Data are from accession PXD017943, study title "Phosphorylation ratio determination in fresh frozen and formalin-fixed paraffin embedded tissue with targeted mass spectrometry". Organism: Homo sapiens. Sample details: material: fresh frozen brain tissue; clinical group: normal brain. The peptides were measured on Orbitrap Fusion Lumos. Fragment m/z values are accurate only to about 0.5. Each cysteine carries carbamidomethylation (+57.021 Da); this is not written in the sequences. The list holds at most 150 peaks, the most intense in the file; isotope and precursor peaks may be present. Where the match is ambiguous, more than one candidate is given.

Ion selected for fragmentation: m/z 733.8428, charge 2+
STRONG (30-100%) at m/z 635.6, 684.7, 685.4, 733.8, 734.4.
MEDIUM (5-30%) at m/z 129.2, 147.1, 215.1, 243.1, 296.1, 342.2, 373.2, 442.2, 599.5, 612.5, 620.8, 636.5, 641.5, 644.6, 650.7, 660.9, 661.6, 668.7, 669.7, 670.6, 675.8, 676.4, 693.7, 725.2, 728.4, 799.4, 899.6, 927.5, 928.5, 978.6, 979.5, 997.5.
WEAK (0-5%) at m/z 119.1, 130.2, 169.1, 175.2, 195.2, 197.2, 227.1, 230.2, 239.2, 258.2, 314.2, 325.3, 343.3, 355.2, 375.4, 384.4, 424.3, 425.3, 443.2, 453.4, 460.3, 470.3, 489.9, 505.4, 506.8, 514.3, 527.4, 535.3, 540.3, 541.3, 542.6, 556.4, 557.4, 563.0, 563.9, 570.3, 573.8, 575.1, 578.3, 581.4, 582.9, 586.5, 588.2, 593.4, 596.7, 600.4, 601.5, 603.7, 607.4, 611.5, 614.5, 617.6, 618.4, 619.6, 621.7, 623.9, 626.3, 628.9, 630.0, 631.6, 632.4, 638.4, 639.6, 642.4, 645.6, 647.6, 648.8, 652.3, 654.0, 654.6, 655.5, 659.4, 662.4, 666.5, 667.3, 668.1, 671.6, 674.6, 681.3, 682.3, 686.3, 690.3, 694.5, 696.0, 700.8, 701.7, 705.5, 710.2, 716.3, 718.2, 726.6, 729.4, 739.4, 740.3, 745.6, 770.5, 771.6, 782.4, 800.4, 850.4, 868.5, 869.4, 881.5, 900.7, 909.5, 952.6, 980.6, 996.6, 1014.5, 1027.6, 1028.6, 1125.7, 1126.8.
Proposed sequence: QNVKFAAS[Phospho]VKS[Phospho]K
ID confidence: confident
Elemental formula: C58H101N17O23P2; Calculated monoisotopic mass: 1465.6731 Da; Precursor error: -1.4 ppm; Cleavages seen: 5 of 11; Protein's organism: Homo sapiens; Precursor neutral mass: 1465.671 Da
Peak assignments: prec-H3PO4++ (684.7), y3 (442.2), prec-H2O++ (725.2), b9-H3PO4 (927.5), y1-H2O (129.2), b3 (342.2), b5-H2O (599.5), b2 (243.1), y8-H3PO4 (899.6), a2 (215.1), b9-H3PO4 isotope (928.5), y1 (147.1), y9-H3PO4 (1027.6), b4 (470.3), y6-H3PO4 (681.3), y5-H2O (690.3), y8-H3PO4 isotope (900.7), y9-H3PO4 isotope (1028.6)